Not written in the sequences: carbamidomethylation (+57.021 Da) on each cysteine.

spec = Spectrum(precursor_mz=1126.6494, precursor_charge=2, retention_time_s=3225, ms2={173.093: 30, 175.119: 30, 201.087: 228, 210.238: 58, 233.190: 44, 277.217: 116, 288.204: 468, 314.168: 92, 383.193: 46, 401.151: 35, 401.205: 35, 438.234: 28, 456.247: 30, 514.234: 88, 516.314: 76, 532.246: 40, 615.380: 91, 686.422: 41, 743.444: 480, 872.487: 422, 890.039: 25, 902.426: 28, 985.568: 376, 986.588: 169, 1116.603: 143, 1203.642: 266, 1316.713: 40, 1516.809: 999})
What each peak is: no ion series assigned
Candidate sequences: no confident match

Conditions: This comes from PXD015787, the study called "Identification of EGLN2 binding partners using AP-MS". In terms of species, the sample is from Homo sapiens. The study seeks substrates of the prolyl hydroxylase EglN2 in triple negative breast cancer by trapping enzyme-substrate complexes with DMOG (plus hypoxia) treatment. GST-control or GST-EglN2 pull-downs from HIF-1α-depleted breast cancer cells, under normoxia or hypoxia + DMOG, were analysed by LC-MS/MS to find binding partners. Sample details: material: cell lysate GST pull-down; extract: GST affinity purification, tryptic peptides. Proteins were subjected to digestion with trypsin. Fragmentation was carried out by HCD, with Q Exactive as the instrument.